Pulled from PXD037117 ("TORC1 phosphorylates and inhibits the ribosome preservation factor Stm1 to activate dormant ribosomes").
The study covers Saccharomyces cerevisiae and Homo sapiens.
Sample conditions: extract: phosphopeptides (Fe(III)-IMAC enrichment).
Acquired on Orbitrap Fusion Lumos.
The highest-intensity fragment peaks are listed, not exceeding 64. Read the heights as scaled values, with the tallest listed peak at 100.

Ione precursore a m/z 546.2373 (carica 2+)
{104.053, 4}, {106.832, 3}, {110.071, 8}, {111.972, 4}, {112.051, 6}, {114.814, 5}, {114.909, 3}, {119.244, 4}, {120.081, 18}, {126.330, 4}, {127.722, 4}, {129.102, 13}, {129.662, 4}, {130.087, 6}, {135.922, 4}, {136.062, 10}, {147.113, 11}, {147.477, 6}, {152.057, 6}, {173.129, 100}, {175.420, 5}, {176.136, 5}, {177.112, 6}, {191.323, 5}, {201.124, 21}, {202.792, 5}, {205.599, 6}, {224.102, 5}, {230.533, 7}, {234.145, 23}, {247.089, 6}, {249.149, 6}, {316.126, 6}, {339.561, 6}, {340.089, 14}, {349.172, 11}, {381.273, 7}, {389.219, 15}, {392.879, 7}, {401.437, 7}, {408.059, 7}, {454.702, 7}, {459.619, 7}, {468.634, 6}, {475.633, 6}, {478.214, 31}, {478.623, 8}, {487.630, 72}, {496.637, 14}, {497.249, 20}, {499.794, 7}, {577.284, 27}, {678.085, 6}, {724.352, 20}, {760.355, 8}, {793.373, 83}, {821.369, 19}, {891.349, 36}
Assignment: SIS(+79.97)FVEDSK - 99%
Monoisotopic mass: 1090.4584 Da | Explained intensity: 55% | Cleavages seen: 7 of 8 | Measured neutral mass: 1090.460 Da | Residues whose order the peaks leave open: S1-I2
Identified fragments:
173.129 → a2
793.373 → y7-H3PO4
891.349 → y7
478.214 → y4
577.284 → y5
234.145 → y2
201.124 → b2
724.352 → y6
497.249 → precursor-H3PO4(2+)
120.081 → Imm-F
129.102 → y1-H2O
349.172 → y3
147.113 → y1
760.355 → b7-H3PO4
130.087 → y1-NH3